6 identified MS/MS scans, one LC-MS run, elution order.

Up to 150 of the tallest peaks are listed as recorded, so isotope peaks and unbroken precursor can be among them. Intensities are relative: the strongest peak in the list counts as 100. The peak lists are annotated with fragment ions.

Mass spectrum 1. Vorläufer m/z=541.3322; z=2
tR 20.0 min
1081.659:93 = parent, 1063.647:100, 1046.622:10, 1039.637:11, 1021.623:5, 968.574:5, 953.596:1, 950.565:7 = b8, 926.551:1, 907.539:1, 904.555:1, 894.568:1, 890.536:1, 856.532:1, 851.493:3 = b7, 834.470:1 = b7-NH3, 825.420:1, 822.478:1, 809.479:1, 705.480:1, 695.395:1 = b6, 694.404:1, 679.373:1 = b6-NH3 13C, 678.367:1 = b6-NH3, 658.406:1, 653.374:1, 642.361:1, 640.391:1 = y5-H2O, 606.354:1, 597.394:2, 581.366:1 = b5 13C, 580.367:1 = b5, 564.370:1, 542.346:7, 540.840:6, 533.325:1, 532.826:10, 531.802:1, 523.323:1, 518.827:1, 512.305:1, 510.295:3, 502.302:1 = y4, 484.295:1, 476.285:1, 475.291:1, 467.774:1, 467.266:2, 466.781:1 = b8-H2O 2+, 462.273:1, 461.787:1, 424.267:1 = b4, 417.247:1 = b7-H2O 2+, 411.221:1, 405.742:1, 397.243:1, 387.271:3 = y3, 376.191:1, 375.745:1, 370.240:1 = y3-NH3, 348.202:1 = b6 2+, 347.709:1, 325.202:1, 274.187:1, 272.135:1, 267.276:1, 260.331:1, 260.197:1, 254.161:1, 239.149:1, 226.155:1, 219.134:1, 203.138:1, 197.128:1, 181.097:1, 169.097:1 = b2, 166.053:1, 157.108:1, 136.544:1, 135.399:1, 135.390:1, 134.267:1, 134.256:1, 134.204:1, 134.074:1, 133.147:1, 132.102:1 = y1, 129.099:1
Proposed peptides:
1. APVRRDRVL, probability 0.90
Elemental formula: C46H84N18O12

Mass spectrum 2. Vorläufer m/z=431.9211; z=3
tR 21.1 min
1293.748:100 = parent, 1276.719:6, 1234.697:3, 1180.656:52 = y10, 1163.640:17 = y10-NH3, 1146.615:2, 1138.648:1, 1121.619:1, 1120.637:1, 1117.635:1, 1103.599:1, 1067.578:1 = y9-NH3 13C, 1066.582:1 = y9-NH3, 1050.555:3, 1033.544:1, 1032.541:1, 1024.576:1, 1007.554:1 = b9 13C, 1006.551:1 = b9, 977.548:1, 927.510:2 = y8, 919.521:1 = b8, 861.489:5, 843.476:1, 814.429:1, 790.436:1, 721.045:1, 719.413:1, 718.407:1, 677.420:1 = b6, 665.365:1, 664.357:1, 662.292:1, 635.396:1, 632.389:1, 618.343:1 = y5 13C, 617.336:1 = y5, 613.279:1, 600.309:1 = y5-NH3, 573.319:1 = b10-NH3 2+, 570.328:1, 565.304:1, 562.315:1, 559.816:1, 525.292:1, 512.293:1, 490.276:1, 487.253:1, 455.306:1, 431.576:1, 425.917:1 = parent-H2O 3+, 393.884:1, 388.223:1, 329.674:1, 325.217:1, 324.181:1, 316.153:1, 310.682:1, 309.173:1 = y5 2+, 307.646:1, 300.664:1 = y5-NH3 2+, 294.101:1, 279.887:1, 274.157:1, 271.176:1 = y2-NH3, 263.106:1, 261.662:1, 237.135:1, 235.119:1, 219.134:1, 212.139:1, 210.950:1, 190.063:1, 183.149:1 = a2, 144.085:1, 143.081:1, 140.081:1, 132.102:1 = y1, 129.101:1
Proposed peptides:
1. LPRGPRQNSRL, probability 0.90
Elemental formula: C54H96N22O15

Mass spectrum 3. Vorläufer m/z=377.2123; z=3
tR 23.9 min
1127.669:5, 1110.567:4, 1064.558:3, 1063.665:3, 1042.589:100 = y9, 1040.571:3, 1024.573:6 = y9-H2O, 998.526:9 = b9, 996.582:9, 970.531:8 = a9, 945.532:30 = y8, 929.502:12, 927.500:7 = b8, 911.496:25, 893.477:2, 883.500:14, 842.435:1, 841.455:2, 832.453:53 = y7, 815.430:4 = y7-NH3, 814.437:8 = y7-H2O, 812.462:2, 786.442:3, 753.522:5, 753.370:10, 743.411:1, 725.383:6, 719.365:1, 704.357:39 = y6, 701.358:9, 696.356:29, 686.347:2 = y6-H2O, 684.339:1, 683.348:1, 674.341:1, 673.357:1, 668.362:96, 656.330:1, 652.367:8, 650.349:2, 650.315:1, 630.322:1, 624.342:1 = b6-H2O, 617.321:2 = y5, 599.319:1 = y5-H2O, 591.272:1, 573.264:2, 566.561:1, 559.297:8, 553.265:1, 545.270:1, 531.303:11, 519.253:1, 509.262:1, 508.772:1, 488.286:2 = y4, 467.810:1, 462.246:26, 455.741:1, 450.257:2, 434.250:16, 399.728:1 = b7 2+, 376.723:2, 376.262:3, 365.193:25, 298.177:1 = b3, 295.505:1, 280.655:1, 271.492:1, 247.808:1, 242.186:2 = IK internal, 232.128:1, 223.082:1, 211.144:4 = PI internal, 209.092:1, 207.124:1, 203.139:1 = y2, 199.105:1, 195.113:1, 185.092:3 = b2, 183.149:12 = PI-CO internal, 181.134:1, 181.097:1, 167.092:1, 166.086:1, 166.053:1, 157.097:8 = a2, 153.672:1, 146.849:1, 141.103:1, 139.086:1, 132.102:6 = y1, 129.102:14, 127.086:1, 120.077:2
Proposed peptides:
1. SPIKSEREAL, probability 0.99
Elemental formula: C48H84N14O17

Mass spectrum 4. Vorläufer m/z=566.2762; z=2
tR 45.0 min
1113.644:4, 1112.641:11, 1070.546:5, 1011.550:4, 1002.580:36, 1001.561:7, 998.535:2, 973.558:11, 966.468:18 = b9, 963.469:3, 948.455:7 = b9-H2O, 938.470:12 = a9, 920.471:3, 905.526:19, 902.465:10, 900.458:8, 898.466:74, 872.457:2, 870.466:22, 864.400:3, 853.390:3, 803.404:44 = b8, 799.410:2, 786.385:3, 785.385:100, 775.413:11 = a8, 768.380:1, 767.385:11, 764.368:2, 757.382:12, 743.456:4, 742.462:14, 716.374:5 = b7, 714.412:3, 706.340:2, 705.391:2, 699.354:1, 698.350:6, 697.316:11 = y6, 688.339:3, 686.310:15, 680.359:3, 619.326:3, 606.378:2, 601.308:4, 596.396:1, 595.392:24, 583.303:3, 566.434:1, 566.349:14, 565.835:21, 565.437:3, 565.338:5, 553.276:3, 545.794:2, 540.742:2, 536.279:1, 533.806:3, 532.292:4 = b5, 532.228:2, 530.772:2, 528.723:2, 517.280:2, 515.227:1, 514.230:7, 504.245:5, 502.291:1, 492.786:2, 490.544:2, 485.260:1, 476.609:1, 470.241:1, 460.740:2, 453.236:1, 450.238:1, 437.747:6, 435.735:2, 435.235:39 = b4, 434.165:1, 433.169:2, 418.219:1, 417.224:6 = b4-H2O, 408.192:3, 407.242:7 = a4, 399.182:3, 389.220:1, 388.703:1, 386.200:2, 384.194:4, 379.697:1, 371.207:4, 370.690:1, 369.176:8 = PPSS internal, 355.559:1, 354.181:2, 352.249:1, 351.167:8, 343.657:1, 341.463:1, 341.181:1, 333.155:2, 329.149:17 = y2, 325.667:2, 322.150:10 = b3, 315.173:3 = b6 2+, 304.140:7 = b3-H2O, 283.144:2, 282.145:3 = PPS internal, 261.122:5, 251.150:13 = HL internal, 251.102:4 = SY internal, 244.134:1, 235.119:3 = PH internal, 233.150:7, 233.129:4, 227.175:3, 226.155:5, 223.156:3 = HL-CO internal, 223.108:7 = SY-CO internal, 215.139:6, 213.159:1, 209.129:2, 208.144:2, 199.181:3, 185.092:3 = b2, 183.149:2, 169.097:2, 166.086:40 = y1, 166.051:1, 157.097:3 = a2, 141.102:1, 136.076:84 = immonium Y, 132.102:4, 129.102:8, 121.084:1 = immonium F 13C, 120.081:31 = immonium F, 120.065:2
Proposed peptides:
1. SPHLPPSSYF, probability 0.99
Elemental formula: C54H74N12O15

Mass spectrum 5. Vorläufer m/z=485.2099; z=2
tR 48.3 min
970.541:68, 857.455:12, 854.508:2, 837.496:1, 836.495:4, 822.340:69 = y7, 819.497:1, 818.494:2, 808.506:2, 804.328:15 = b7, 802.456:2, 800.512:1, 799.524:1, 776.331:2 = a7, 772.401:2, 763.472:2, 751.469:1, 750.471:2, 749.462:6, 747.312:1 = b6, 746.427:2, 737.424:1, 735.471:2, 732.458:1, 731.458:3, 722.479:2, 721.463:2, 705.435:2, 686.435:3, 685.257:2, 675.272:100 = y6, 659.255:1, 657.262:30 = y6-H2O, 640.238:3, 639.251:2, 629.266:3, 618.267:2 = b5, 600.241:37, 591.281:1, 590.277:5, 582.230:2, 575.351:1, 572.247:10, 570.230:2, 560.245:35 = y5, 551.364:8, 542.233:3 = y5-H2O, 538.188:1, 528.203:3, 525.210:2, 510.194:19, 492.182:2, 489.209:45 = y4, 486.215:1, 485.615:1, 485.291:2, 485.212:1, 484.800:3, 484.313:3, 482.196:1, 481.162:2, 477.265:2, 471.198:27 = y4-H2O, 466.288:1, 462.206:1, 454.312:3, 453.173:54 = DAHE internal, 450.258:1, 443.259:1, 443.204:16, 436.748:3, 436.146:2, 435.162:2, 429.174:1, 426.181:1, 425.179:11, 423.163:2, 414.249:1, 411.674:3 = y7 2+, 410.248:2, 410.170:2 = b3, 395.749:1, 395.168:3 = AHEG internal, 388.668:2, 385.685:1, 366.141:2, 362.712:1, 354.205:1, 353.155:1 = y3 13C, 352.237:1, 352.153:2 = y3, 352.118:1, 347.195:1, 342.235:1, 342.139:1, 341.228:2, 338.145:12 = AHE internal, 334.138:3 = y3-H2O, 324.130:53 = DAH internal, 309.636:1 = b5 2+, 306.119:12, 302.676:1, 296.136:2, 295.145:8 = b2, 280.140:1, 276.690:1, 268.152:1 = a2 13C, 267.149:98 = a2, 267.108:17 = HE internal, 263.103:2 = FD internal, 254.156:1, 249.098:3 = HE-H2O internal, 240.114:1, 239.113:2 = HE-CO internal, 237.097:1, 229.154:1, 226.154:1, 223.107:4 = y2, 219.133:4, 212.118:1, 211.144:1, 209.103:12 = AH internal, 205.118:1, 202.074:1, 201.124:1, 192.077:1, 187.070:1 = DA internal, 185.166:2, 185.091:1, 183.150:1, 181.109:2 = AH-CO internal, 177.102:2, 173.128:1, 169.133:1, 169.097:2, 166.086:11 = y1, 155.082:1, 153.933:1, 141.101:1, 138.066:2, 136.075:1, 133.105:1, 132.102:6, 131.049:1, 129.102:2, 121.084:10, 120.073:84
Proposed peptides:
1. FFDAHEGF, probability 0.99
Elemental formula: C47H56N10O13

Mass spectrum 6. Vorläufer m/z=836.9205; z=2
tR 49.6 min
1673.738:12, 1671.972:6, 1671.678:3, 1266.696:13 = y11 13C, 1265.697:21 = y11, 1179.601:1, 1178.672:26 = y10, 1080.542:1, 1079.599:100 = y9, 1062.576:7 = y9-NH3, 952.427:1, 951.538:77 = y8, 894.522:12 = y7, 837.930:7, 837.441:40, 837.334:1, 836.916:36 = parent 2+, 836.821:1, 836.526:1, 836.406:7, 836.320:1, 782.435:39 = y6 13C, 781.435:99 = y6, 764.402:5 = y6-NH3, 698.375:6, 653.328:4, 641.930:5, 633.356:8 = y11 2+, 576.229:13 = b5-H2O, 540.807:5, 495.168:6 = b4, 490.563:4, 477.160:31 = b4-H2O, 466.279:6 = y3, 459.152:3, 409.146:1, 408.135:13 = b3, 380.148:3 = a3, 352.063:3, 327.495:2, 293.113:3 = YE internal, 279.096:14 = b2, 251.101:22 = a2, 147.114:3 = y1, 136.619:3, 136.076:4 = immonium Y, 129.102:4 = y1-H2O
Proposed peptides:
1. DYESVQGLPAFRYK, probability 0.99
Elemental formula: C77H113N19O23

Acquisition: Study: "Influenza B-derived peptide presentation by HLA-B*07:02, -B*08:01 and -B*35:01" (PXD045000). The sample analysed here came from Homo sapiens. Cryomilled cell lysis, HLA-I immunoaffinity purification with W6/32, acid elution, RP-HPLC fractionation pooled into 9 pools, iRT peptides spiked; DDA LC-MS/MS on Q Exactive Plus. The experiment did not involve protease digestion of the sample.